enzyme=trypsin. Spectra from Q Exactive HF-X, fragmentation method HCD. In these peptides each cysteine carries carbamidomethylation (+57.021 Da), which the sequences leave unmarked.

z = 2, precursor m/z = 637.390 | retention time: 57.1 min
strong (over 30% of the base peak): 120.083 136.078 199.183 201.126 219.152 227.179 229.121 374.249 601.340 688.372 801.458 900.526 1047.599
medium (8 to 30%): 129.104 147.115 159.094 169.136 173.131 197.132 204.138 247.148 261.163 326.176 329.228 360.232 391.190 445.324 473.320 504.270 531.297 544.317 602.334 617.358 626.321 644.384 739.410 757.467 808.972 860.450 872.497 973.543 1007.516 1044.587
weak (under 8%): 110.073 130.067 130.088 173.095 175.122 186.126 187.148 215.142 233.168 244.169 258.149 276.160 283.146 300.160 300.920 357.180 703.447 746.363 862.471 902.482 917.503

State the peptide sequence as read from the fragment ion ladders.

Neutral mass 1272.765 Da (precursor m/z 637.390, 2+).

The y-ion series, read from the C-terminus, with a start of 19.018 (water plus a proton):
y1 147.115: +128.097 = K
y2 204.138: +57.023 = G
y? 360.232: +156.094 = tentatively R, or G + V, order unknown
y? 544.317: +184.085 = tentatively P + S, order unknown
y? 601.340: +57.023 = G
y? 688.372: +87.032 = S
y? 801.458: +113.086 = L/I
y? 900.526: +99.068 = V
y? 1047.599: +147.073 = F
What is left from the last y ion to MH+: 226.17 = possibly L/I + L/I

b series, N-terminal end first, starting from the mass of a proton (1.007):
b2 227.179: +226.172 = possibly L/I + L/I
b3 374.249: +147.070 = F
b4 473.320: +99.071 = V

What the steps support is <226.172>FVLSG<184.085><156.094>GK; they leave the rest open. Read L as L or I.

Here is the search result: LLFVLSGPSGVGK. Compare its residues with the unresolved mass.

226.172 Da is LL, whose residues add up to 226.168.
184.085 Da is PS, whose residues add up to 184.085.
156.094 Da is GV, whose residues add up to 156.090.
Its calculated mass is 1272.744 Da, and the precursor gives 1272.765.

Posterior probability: 0.99
Assignments: y(1) 147.115 | y(2) 204.138 | y(4) 360.232 | y(6) 544.317 | y(7) 601.340 | y(8) 688.372 | y(9) 801.458 | y(10) 900.526 | y(11) 1047.599 | b(2) 227.179 | b(3) 374.249 | b(4) 473.320 | y(1)-H2O 129.104 | y(1)-NH3 130.088 | y(2)-H2O 186.126 | a(2) 199.183 | a(4) 445.324 | internal LS-CO 173.131 | internal LS 201.126 | internal FV-CO 219.152 | internal LF-CO 233.168 | internal FV 247.148 | internal LSG 258.149 | internal LF 261.163 | imm F 120.083